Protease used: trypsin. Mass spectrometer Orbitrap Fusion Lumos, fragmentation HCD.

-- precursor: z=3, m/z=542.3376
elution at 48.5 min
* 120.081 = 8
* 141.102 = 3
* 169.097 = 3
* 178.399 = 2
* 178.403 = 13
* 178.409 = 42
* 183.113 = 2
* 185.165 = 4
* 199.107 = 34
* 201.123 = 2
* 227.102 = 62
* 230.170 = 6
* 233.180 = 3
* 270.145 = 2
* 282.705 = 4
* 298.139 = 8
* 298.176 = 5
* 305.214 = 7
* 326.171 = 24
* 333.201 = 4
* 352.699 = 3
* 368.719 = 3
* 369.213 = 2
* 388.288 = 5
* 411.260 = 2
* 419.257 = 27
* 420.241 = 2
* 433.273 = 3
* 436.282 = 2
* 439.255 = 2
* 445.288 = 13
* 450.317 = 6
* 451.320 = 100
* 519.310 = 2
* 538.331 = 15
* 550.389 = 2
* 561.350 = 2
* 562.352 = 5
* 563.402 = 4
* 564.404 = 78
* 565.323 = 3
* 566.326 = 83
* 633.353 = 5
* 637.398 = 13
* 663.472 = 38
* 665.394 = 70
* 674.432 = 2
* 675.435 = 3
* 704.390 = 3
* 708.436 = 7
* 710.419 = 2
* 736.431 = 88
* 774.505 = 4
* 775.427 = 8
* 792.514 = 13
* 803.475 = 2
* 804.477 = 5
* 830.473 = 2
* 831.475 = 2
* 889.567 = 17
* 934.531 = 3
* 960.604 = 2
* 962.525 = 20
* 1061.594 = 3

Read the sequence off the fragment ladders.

Taking the precursor at m/z 542.3376 with its charge of 3+, we get a neutral mass of 1623.991 Da.

Here is the y series, read from the C-terminus and starting from water plus a proton (19.018):
y1 451.320: +432.302 = K(+304.21)
y2 564.404: +113.084 = L/I
y3 663.472: +99.068 = V
y4 792.514: +129.042 = E
y5 889.567: +97.053 = P
y6 960.604: +71.037 = A
MH+ exceeds the last y ion by 664.39, corresponding to a gap, not read here

With a proton (1.007) as the starting point, the b ladder from the N-terminus reads:
b1 419.257: +418.250 = N with the terminal +304.21
b2 566.326: +147.069 = F
b3 665.394: +99.068 = V
b4 736.431: +71.037 = A
b6 962.525: +226.094 = a gap that could be E + P
b7 1061.594: +99.069 = V
From the final b ion to the full peptide (MH+, water subtracted): 545.39 = a gap that could be K(+304.21) + L/I

The match is the peptide [+304.2071]-NFVAPEVLK[+304.2071]. Its calculated mass is 1623.985 Da. The mass differences alone cannot distinguish L from I.

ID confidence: 99%
Labelled peaks:
y1	451.320
y2	564.404
y2 2+	282.705
y3	663.472
y4	792.514
y5	889.567
y5 2+	445.288
y6	960.604
b1	419.257
b2	566.326
b3	665.394
b4	736.431
b6	962.525
b7	1061.594
y4-H2O	774.505
y5-H2O 2+	436.282
a2	538.331
a3	637.398
a4	708.436
a6	934.531
internal-AP-CO	141.102
internal-AP	169.097
internal-PE-CO	199.107
internal-PE	227.102
internal-APE	298.139
internal-PEV	326.171
internal-PEVL	439.255
immonium F	120.081
intact tag	305.214